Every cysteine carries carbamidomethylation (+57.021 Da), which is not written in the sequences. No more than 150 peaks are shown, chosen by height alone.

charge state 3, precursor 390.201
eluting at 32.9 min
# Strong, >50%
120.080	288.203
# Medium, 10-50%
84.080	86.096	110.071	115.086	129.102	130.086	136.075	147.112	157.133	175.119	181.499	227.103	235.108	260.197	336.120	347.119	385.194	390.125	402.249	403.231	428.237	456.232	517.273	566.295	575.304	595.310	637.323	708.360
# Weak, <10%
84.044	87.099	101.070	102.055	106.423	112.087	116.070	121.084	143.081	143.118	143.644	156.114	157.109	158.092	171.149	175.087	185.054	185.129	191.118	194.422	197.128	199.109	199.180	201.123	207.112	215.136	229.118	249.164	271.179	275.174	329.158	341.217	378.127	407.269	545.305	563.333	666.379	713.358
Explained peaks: 175.119 (y1 +R); 288.203 (y2 +L); 403.231 (y3 +D); 566.295 (y4 +Y); 713.358 (y5 +F); 385.194 (b5); 456.232 (b6 +A); 157.109 (y1-H2O); 158.092 (y1-NH3); 271.179 (y2-NH3); 428.237 (a6); 201.123 (DL-CO internal); 229.118 (DL internal); 86.096 (imm(L/I)); 112.087 (imm(R-NH3)); 120.080 (imm(F)); 136.075 (imm(Y)); 87.099 (imm(L/I)+i); 121.084 (imm(F)+i)
Interpretation: RGGGGAFYDLR
Certainty: very strong, 99%
PTMs: none
Theoretical neutral mass: 1167.5785 Da
Intensity explained: 46%
Cleavages seen: 6 of 10
Protein match: DEAD/DEAH box helicase domain-containing protein (TGME49_284050, S8F542)
Protein positions: 2490-2500
Measured neutral mass: 1167.581 Da
Order not fixed by the main ion series: R1-G5

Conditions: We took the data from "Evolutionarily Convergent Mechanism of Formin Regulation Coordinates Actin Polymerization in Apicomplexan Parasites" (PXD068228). The origin of the sample is Toxoplasma gondii ME49. Sample conditions: strain: ME49; extract: in-gel tryptic digest. Digestion was done with trypsin. Mass spectrometer used: Orbitrap Eclipse.